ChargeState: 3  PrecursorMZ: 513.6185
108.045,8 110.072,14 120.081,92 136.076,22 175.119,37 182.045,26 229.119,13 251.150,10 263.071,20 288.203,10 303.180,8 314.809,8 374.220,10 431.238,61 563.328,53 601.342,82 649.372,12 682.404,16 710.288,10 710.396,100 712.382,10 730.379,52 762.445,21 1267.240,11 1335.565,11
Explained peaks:
immonium H: 110.072
immonium F: 120.081
y1: 175.119
VE internal: 229.119
b2: 251.150
y2: 303.180
y3: 374.220
y4: 431.238
b6: 563.328
y6: 601.342
a7: 682.404
b7: 710.396
y7-H2O: 712.382
y7: 730.379
What it could be:
1. HLIAGAFVEGLGAQR (99%)
Formula: C69H111N21O19
Calculated mass: 1537.8365 Da
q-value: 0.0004
Protein match: Methylmalonate-semialdehyde dehydrogenase [acylating] (mmsA, P28810)
Residues: 7-21
Precursor neutral mass: 1537.834 Da
Order not shown by the fragments: H1-L2, I3-A6, G10-L11

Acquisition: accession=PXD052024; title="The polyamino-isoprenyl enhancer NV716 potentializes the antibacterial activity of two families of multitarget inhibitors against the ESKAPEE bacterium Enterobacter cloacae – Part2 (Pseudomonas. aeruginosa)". The biological source of the sample is Pseudomonas aeruginosa BWHPSA046. Sample details: strain: PAO1; material: total cell lysate; extract: streptavidin enrichment of desthiobiotin-clicked proteins. Proteolysis: trypsin. Instrument used: Q Exactive Plus. Note that fragments of known charge are reported as if singly charged.